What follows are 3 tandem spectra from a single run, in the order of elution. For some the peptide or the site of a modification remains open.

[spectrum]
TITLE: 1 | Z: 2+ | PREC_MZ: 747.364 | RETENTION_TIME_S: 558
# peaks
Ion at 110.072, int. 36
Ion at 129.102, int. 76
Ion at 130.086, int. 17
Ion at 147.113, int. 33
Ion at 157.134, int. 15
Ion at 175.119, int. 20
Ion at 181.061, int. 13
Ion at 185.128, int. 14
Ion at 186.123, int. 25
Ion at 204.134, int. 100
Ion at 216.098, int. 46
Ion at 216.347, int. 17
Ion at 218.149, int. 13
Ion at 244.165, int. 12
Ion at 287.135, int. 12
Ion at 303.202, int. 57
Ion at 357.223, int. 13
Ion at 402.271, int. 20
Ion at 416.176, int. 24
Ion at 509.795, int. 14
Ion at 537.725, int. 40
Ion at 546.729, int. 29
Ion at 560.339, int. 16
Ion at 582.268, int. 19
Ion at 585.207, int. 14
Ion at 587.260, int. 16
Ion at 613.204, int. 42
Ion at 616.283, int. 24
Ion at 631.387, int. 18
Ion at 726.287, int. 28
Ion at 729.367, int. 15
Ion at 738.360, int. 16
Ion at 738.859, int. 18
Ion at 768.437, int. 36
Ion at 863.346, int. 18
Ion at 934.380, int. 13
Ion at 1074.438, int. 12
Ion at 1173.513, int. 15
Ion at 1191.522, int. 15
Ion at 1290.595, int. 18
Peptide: [+27.9949]-MSGGDHIHAGTVVGK
Match confidence: about even, 50%
Alternative assignments: MS[+27.9949]GGDHIHAGTVVGK, less likely, 35%
Fragment assignments for the leading candidate:
mz,ion
204.134,y2
129.102,y1-H2O
303.202,y3
613.204,b6
537.725,b11-H2O^2
768.437,y8
110.072,imm(H)
147.113,y1
546.729,b11^2
726.287,b7
186.123,y2-H2O
402.271,y4
863.346,b8
738.859,prec-H2O^2+i
1290.595,b13
130.086,y1-NH3
587.260,b12-H2O^2
738.360,prec-H2O^2
560.339,y6
1173.513,b12-H2O
1191.522,b12
585.207,a6
509.795,y10^2
934.380,b9
1074.438,b11-H2O

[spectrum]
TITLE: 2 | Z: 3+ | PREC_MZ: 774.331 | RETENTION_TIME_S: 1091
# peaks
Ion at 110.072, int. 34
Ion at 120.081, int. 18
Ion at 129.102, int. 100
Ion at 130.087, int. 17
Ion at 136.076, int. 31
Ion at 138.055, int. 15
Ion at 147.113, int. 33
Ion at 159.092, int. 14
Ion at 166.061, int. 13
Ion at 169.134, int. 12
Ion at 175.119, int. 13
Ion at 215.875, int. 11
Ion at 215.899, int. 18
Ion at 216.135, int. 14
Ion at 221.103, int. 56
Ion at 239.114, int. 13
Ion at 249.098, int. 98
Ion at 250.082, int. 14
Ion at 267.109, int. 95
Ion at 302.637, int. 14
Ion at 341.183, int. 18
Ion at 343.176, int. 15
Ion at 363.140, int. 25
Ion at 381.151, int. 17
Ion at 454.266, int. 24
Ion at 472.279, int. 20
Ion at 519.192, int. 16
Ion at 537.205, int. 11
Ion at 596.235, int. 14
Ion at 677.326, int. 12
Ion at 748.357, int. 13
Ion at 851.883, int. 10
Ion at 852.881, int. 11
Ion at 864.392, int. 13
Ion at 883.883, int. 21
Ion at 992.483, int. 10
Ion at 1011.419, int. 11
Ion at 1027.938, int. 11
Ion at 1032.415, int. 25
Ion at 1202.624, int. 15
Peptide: EHNSSPGYYDGRYWT[+27.9949]M[+15.9949]WK
Match confidence: less likely, 30%
Alternative assignments: anything else, more likely than not, 70%
Fragment assignments:
mz,ion
129.102,y1-H2O
249.098,b2-H2O
267.109,b2
110.072,imm(H)
147.113,y1
136.076,imm(Y)
363.140,b3-H2O
883.883,y13^2
130.087,y1-NH3
381.151,b3
596.235,int PGYYD
159.092,imm(W)
239.114,a2
537.205,b5-H2O
1027.938,y16^2
851.883,y13-CH4SO^2

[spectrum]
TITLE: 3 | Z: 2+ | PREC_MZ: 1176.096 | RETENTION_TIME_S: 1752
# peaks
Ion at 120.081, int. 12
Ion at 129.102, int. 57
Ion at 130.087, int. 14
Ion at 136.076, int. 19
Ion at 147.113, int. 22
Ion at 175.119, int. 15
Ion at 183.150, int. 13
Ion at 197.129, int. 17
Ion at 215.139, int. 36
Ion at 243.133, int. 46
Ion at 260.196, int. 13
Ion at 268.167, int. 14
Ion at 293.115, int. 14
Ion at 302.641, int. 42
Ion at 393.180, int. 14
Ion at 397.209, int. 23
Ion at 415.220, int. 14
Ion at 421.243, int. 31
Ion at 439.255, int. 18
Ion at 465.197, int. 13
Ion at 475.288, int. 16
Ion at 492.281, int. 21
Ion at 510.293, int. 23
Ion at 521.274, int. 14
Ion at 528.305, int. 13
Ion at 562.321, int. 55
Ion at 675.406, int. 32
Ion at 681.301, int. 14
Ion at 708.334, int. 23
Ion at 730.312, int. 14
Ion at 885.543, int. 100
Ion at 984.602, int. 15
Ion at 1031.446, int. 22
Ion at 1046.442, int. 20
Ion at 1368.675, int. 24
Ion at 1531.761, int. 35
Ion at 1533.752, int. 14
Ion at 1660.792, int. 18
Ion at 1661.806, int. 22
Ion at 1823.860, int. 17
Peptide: ELLTAYEYN[-17.0265]GDDVPIISGSALK
Match confidence: more likely than not, 70%
Alternative assignments: anything else, less likely, 30%
Fragment assignments:
mz,ion
885.543,y9
129.102,y1-H2O
562.321,y6
243.133,b2
215.139,a2
1531.761,y15
675.406,y7
1368.675,y14
510.293,b5-H2O
147.113,y1
1661.806,y16+i
136.076,imm(Y)
439.255,b4-H2O
1660.792,y16
1823.860,y17
197.129,int VP
475.288,y5
984.602,y10
293.115,int YE
130.087,y1-NH3
260.196,y2
528.305,b5
465.197,int TAYE

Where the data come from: The sample was taken from Brachypodium distachyon. The study looks for proteins that interact with the Brachypodium distachyon Regulator of Stress and Flowering protein (BdRFS) in healthy leaf tissue. An N-terminally His-SUMO-tagged BdRFS, truncated by its first 45 residues to make it soluble, was used as bait for co-immunoprecipitation, and the eluted proteins were identified by LC-MS/MS. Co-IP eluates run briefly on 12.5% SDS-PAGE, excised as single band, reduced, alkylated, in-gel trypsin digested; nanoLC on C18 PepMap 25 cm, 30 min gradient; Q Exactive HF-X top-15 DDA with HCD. The sample: material: leaf; health: healthy; extract: co-immunoprecipitation eluate, in-gel trypsin digest. Digestion of the proteins employed trypsin. The fragments were produced by HCD.